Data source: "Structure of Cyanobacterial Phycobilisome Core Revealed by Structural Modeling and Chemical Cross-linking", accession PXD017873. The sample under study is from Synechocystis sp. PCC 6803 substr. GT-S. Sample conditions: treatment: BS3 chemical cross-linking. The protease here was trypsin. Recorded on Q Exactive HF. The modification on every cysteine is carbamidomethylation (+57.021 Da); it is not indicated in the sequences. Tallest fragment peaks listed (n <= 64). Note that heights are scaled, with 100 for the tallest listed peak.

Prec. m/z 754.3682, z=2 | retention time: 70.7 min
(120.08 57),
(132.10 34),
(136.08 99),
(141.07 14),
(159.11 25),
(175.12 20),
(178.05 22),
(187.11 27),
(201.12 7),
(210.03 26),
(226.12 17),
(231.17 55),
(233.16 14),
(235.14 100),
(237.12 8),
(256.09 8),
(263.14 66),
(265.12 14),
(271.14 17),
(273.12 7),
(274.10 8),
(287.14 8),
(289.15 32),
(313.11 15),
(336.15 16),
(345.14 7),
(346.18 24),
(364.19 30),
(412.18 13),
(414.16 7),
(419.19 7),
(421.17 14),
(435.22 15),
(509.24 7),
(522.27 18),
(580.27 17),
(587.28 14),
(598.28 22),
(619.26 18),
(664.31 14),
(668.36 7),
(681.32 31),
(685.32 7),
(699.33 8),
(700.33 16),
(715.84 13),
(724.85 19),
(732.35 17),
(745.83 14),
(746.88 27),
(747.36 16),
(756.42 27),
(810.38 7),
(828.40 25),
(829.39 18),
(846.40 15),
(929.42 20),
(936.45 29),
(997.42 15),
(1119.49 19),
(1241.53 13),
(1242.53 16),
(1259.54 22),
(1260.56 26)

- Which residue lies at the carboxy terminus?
  Leucine or isoleucine, written L/I.

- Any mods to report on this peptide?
  No, none to report.

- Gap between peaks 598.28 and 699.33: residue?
  With a residue mass of 101.05, threonine (T) matches the gap of 101.05.

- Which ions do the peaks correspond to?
  y1: 132.10
y2: 231.17
b2: 263.14
b3: 364.19
b5: 598.28
b6: 699.33
b7: 846.40
b10: 1119.49
b3-H2O: 346.18
b4-H2O: 509.24
b5-H2O: 580.27
b6-H2O: 681.32
b7-H2O: 828.40
b12-H2O: 1259.54
a2: 235.14
internal SV-CO: 159.11
internal SV: 187.11
internal VT: 201.12
internal TY-CO: 237.12
internal TGD-H2O: 256.09
internal TY: 265.12
internal TGD: 274.10
internal TYA: 336.15
internal TGDA: 345.14
internal FTGD: 421.17
internal VTYA: 435.22
imm F: 120.08
imm Y: 136.08
b12-H2O M+1: 1260.56

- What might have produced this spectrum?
  - YVTYATFTGDASVL, 0.99

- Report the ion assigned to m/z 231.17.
  Ion: y2. m/z: 231.17. Corresponds to the last 2 residues (VL), charge 1+.